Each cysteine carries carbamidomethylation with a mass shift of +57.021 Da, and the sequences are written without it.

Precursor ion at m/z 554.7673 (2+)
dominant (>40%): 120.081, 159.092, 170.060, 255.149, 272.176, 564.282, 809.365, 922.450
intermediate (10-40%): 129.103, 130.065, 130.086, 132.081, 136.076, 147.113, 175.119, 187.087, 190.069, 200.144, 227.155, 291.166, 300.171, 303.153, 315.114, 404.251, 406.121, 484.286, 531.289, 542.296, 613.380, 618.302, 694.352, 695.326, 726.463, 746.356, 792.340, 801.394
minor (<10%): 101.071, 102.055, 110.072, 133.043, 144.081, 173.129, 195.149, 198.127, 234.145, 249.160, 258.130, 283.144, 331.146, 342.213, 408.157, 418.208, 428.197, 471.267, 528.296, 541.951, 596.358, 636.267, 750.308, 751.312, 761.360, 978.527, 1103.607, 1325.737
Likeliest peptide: WLNMCIGSK, very strong
Intensity explained: 45%
Protein: Palmitoyltransferase (Tb11.02.4090, Q385E7)
Protein positions: 464-472
Precursor neutral mass: 1107.520 Da
Fragment assignments:
m/z 129.10: y1-H2O+
m/z 130.09: y1-NH3+
m/z 133.04: imm. C(cam)
m/z 147.11: y1+
m/z 159.09: imm. W
m/z 234.15: y2+
m/z 272.18: a2+
m/z 291.17: y3+
m/z 300.17: b2+
m/z 331.15: CIG internal
m/z 404.25: y4+
m/z 406.12: NMC internal
m/z 564.28: y5+
m/z 695.33: y6+
m/z 792.34: y7-NH3+
m/z 809.37: y7+
m/z 922.45: y8+

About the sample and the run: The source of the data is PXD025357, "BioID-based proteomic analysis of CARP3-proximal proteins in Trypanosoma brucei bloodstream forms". The material is from Trypanosoma brucei. The peptides come from proteins digested with trypsin. Instrument used: Q Exactive. The peak lists were processed by MaxQuant, which moves fragments of known charge to their 1+ m/z.